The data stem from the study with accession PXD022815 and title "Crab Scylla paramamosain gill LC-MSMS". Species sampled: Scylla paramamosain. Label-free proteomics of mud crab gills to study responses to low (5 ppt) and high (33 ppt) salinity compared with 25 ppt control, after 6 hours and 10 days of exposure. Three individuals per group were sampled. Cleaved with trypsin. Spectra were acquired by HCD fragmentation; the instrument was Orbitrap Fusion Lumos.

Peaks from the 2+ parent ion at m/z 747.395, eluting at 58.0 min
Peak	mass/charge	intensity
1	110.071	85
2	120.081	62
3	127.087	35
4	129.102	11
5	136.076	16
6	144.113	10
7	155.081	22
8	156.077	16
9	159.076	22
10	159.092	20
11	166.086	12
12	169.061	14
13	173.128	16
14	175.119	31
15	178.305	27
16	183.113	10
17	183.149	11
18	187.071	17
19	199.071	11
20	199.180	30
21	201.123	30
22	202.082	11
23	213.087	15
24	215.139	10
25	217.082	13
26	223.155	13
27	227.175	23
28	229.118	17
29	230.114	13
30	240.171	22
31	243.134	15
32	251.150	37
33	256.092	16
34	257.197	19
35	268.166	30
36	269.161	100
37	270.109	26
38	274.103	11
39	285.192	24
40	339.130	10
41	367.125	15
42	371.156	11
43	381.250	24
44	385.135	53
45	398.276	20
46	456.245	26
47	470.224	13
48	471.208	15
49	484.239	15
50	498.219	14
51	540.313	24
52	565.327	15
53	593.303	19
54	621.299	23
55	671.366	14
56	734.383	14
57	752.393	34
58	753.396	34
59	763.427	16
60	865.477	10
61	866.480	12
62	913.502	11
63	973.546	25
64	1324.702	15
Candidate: EGTDLLLPDTGLHL
Estimated probability: 90%
Mods: none
Molecular formula: C66H108N16O23
Monoisotopic mass: 1492.7773 Da
Precursor neutral mass: 1492.775 Da
Fragment annotation:
110.071,immonium H
159.076,a_2
169.061,b_2-H2O
187.071,b_2
251.150,y_2-H2O
256.092,internal GTD-H2O
269.161,y_2
270.109,b_3-H2O
274.103,internal GTD
371.156,internal PDTG
385.135,b_4-H2O
484.239,internal PDTGL
498.219,b_5-H2O
540.313,y_5
621.299,internal PDTGLH
734.383,y_7-H2O
752.393,y_7
865.477,y_8